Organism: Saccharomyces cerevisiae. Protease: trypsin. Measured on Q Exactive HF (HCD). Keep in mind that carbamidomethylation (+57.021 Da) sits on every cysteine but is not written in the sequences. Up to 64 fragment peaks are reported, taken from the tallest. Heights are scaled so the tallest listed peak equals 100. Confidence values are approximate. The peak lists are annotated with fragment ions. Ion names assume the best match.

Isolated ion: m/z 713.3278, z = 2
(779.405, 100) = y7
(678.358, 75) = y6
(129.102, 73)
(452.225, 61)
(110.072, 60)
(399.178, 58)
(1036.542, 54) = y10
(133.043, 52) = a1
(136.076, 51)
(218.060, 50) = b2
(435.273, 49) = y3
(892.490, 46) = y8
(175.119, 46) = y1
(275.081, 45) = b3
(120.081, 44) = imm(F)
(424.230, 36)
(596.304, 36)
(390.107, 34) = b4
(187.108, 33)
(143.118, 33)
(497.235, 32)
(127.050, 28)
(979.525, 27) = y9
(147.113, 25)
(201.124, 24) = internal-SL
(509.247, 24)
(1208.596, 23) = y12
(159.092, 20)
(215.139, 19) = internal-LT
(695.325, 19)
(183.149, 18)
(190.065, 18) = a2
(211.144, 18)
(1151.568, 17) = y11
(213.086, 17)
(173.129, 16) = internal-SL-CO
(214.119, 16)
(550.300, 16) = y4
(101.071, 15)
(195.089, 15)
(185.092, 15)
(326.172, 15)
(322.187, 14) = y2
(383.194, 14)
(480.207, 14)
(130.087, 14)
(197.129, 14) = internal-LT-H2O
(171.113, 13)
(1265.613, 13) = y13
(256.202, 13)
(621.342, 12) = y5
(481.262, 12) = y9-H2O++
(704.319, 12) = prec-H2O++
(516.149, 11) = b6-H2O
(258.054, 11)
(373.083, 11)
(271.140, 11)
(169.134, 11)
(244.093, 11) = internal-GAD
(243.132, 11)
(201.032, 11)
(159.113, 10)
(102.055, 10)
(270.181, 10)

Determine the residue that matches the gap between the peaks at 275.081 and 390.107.
Observed 115.026, residue mass 115.027, matched to aspartate (D).

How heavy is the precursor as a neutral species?
Neutral mass: 1424.641 Da; formula: (m/z − 1.00728) × 2.

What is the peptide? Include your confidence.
{"CGGDGSLTGADLFR": 0.99}

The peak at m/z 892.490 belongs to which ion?
m/z 892.490 = y8; the last 8 residues (LTGADLFR), charge 1+.

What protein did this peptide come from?
ATP-dependent 6-phosphofructokinase subunit beta (PFK2, P16862), residues 298 to 311; the same sequence is also encoded elsewhere (other genes: 1).

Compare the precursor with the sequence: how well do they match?
From the calculated m/z, 713.3250, an error of +3.9 ppm follows.

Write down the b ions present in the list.
b2, b3 and b4.